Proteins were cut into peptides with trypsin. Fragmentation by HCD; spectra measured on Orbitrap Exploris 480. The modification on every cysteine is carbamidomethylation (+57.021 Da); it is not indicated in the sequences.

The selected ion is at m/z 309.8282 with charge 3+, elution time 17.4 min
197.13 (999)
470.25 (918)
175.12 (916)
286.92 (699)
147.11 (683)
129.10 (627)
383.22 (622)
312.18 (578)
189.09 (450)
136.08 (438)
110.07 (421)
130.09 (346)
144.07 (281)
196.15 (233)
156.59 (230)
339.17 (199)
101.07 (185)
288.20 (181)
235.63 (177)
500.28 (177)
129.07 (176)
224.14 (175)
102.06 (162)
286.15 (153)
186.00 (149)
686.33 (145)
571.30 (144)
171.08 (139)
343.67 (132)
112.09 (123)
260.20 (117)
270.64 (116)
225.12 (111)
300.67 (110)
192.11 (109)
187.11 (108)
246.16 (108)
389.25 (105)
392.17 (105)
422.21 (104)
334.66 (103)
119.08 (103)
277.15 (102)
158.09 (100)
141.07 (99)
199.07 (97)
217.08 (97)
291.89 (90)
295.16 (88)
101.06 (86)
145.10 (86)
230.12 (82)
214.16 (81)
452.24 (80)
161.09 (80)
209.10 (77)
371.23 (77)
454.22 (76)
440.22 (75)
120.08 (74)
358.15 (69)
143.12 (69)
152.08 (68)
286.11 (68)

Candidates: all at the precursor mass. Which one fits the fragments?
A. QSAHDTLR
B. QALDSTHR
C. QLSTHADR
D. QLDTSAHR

Final answer: D, QLDTSAHR.

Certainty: 0.99
Peak annotations: y4 = 470.25, y1 = 175.12, y3 = 383.22, y2 = 312.18, TS internal = 189.09, immonium H = 110.07, y2++ = 156.59, b3-H2O = 339.17, a1 = 101.07, y4++ = 235.63, b2-H2O = 224.14, y5++ = 286.15, y6 = 686.33, y5 = 571.30, TS-H2O internal = 171.08, y6++ = 343.67, immonium R-NH3 = 112.09, b2-NH3 = 225.12, y3++ = 192.11, y6-H2O++ = 334.66, y5-H2O++ = 277.15, y1-NH3 = 158.09, DT-H2O internal = 199.07, DT internal = 217.08, y2-NH3 = 295.16, a2 = 214.16, y4-H2O = 452.24, TS-CO internal = 161.09, AH internal = 209.10, b4-H2O = 440.22